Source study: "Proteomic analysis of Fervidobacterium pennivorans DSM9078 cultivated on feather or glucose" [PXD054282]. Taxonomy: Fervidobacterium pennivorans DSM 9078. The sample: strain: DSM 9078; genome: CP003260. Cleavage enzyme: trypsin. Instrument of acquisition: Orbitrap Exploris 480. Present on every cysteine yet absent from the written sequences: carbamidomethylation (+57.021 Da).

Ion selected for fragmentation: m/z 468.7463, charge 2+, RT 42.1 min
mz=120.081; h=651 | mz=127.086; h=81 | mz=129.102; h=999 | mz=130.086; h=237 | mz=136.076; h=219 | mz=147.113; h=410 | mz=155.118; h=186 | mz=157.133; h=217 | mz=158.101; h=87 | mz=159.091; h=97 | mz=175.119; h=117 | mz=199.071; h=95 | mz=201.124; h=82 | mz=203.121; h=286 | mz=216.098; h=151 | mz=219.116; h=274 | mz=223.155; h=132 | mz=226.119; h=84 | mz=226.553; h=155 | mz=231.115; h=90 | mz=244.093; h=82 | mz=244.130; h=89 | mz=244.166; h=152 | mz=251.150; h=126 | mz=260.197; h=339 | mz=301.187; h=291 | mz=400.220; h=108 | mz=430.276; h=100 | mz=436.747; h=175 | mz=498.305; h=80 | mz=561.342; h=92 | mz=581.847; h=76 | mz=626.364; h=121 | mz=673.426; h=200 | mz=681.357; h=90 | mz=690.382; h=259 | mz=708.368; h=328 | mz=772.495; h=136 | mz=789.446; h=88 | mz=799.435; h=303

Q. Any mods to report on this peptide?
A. Yes - oxidation on M1.

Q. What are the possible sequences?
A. M[Oxidation]VEFIGPK
Probability correct: 99%

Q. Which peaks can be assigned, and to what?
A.
mz,ion
120.081,imm(F)
129.102,y1-H2O
130.086,y1-NH3
147.113,y1
219.116,a2
244.166,y2
301.187,y3
436.747,parent-CH4SO++
561.342,y5
690.382,y6
789.446,y7